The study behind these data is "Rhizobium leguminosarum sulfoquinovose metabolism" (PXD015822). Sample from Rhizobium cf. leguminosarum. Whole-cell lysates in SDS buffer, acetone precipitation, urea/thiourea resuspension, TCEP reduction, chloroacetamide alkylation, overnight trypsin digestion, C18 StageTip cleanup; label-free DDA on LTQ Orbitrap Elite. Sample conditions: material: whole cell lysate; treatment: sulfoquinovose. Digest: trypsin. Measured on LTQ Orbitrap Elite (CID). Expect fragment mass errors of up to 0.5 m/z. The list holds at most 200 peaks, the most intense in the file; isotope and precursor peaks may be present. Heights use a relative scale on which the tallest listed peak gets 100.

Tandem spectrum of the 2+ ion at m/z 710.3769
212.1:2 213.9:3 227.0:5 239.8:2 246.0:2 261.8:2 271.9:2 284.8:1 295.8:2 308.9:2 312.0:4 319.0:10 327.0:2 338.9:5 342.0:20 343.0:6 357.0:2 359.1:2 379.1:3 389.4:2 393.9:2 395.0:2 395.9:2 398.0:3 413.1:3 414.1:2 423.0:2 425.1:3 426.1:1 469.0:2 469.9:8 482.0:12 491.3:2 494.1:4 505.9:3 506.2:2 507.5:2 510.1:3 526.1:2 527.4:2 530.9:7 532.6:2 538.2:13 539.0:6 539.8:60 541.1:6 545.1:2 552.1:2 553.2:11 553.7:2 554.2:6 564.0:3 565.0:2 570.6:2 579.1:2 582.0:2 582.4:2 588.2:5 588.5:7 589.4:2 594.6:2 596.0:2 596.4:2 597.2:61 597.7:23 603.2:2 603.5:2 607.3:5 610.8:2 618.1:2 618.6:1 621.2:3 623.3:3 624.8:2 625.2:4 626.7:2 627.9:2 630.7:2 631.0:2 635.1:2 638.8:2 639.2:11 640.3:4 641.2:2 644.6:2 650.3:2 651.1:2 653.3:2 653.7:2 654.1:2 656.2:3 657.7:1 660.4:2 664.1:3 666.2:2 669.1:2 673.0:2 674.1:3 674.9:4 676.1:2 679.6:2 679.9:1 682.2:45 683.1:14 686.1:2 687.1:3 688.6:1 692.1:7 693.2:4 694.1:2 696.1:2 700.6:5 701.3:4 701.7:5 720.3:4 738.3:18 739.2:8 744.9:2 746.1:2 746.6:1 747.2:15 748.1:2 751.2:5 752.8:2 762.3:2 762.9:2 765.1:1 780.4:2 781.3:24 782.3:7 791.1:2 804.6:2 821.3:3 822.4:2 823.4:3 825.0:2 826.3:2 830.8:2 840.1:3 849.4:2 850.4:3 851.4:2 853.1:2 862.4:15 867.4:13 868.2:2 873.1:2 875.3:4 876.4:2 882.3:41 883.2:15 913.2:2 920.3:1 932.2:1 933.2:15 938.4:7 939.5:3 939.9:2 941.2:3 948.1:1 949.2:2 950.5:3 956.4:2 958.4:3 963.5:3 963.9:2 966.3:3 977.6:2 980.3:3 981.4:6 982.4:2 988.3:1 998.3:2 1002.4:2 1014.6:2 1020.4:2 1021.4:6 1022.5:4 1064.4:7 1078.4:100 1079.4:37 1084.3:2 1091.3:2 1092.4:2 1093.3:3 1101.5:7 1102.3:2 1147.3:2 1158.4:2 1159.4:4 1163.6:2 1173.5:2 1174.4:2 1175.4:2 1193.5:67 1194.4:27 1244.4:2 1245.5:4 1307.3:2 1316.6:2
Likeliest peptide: ILDPVTVEAYGSR
Confidence in the match: 99%
Modified residues: none
Cleavages seen: 10 of 12
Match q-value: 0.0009
Measured neutral mass: 1418.739 Da
Specificity: one end was not made by the enzyme
Order not fixed by the main ion series: G11-S12
Labelled peaks: b(2) 227.0, y(3) 319.0, b(3) 342.0, y(4) 482.0, b(5) 538.2, b(5) isotope 539.0, y(10)++ 539.8, y(5) 553.2, y(11)++ 597.2, b(6) 639.2, b(6) isotope 640.3, y(6)-H2O 664.1, y(6) 682.2, y(6) isotope 683.1, b(7)-H2O 720.3, b(7) 738.3, b(7) isotope 739.2, y(7) 781.3, y(7) isotope 782.3, b(8) 867.4, y(8) 882.3, y(8) isotope 883.2, b(9) 938.4, b(9) isotope 939.5, y(9) 981.4, y(9) isotope 982.4, y(10) 1078.4, y(10) isotope 1079.4, b(10) 1101.5, b(10) isotope 1102.3, y(11) 1193.5, y(11) isotope 1194.4, b(12) 1245.5